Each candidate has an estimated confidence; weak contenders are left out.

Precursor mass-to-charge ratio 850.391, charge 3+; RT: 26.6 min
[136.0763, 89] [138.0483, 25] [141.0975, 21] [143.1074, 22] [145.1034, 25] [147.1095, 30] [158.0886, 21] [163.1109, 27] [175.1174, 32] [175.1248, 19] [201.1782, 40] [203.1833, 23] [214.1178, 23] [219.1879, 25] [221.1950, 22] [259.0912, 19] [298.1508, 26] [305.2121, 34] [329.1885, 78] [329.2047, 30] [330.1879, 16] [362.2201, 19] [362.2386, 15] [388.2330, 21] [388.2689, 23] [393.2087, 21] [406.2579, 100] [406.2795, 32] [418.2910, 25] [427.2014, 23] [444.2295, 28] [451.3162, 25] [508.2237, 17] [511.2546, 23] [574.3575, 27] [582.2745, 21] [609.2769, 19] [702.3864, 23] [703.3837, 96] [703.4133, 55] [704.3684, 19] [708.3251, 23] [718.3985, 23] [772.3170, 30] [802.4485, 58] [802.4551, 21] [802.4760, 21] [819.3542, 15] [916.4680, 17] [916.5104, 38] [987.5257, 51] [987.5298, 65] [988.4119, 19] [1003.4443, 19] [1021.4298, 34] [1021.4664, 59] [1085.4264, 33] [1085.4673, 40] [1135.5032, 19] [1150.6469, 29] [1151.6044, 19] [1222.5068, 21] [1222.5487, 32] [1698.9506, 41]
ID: (+304.21)-TPAEVNAYLSNPSEYTN(+0.98)AM(+15.99)R - confident, 98%
Modifications: an iTRAQ 8-plex tag on the N-terminus, deamidation on N17 and oxidation on M19; Molecular formula: C102[13C]7H169N28[15N]O39S; Bonds covered: 14 of 19; Protein: E1 ubiquitin-activating enzyme (Ahy_A07g032472, A0A445C6Y4); Residues: 789-808; Taxon: Arachis hypogaea; Precursor neutral mass: 2548.151 Da
Assignments: 406.2579 b1 | 703.3837 b4 | 136.0763 Y immonium | 987.5298 b7 | 1021.4664 y9-CH4SO | 1085.4673 y9 | 916.5104 b6 | 305.2121 whole tag | 1222.5487 y11-CH4SO | 175.1174 y1 | 772.3170 y6 | 1150.6469 b8 | 444.2295 y4-CH4SO | 574.3575 b3 | 511.2546 int(PAEVN) | 158.0886 y1-NH3 | 393.2087 y3 | 802.4551 b5 | 988.4119 y8 | 609.2769 y5 | 1135.5032 y10-CH4SO | 508.2237 y4

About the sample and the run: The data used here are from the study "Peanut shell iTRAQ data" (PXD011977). The analysed material came from Arachis hypogaea. Conditions of this sample: run type: fraction series; material: shell; extract: high-pH reversed-phase peptide fraction; itraq channels: mixed treatment conditions. Protease for the digest: trypsin. These spectra were measured on TripleTOF 5600.